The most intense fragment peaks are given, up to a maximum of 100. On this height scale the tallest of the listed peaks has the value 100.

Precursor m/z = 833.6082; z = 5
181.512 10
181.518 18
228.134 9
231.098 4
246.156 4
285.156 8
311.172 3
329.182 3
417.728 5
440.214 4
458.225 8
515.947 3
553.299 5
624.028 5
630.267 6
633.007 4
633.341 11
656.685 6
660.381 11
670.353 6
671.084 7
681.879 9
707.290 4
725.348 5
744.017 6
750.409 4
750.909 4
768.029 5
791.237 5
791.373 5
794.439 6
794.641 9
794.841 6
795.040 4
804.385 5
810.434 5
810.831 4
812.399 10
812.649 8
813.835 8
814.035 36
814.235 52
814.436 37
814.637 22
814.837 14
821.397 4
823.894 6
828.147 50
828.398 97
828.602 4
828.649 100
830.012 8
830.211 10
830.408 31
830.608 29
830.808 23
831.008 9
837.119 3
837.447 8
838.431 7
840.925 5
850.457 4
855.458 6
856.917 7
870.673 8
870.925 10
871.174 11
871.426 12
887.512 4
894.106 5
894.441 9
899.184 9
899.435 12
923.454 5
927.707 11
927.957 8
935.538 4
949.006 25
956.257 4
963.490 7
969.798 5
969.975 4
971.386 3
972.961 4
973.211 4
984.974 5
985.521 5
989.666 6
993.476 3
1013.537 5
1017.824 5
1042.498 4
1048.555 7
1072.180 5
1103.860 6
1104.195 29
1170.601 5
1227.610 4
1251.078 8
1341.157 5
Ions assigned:
m/z 814.436: y15(2+)
m/z 830.408: p-NH3(5+) M+1
m/z 830.608: p-NH3(5+) M+2
m/z 949.006: y18(2+)
m/z 830.808: p-NH3(5+) M+3
m/z 830.211: p-NH3(5+)
m/z 894.441: y26(3+) M+1
m/z 228.134: b2
m/z 681.879: y13(2+)
m/z 458.225: b4
m/z 837.447: b8-H2O
m/z 830.012: p-H2O(5+)
m/z 838.431: b8-NH3
m/z 1048.555: y20(2+)
m/z 855.458: b8
m/z 1103.860: y32(3+)
m/z 725.348: b7-NH3
m/z 894.106: y26(3+)
m/z 553.299: b5-H2O
m/z 633.007: y18(3+)
m/z 440.214: b4-H2O
m/z 750.909: y14(2+) M+1
m/z 750.409: y14(2+)
m/z 1227.610: y24(2+)
m/z 311.172: b3-H2O
m/z 329.182: b3
Shortlist:
  LNTELNGLPGGRM(ox)DPEDGGEAQPTAQHSTASPPTVPRPPR 90%
PTMs: oxidation on M13
Elemental formula: C174H279N55O62S
Theoretical neutral mass: 4163.0090 Da
Explained intensity: 25%
Bond coverage: 11 of 39
From protein: Uncharacterized protein (CHLRE_09g389150v5, A0A2K3DDM6)
Protein positions: 376-415
Neutral mass: 4163.005 Da
Stretches of unproven order: L1-N2, L5-L8, P9-D14, P15-E16, D17-E20, A21-Q22, P23-A25, S28-R40

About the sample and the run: Sample source (organism): Chlamydomonas reinhardtii. Conditions of this sample: strain: CC-4422 (dhc1b-3, mt+); genotype: dhc1b-3 temperature-sensitive dynein-2 heavy chain mutant; material: cilia; treatment: 34 °C for 10 hours, in situ DSSO cross-linking; medium: Tris-acetate-phosphate (TAP); extract: DSSO cross-linked peptides, size exclusion chromatography fraction; fraction: SEC B2. Digestion was done with trypsin. The measurements were made on Orbitrap Eclipse.